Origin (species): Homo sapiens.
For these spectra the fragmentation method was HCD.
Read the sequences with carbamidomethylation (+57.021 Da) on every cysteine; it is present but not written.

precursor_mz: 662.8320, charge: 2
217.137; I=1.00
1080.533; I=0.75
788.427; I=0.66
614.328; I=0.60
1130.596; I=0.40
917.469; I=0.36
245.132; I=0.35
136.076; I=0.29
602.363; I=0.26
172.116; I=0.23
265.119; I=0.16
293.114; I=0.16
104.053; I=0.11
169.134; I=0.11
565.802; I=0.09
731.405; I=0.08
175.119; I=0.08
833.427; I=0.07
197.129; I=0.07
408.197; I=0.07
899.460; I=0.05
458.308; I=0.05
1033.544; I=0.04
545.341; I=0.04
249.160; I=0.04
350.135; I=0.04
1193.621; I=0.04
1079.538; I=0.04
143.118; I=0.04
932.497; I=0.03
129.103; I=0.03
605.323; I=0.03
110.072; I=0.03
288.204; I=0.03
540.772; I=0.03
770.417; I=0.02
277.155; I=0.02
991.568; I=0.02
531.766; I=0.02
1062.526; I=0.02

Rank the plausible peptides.
MIYEGEGSGLIR
ID confidence: 0.99
Runners-up: none

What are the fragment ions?
M immonium 104.05, Y immonium 136.08, y_1 175.12, a_2 217.14, b_2 245.13, internal IY-CO 249.16, internal YE-CO 265.12, internal IY 277.16, y_2 288.20, internal YE 293.11, internal YEG 350.14, b_3 408.20, y_4 458.31, y_10-H2O++ 531.77, y_10++ 540.77, y_5 545.34, y_6 602.36, y_7 731.41, y_8-H2O 770.42, y_8 788.43, y_9-H2O 899.46, y_9 917.47, y_10-H2O 1062.53, y_10 1080.53, y_11 1193.62

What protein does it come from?
NADH-ubiquinone oxidoreductase chain 6 (MT-ND6, P03923), residues 125 to 136.

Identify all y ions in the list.
y1, y2, y4, y5, y6, y7, y8, y9, y10 and y11.

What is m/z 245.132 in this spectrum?
The ion b_2 accounts for m/z 245.132: the first 2 residues (MI), charge 1+.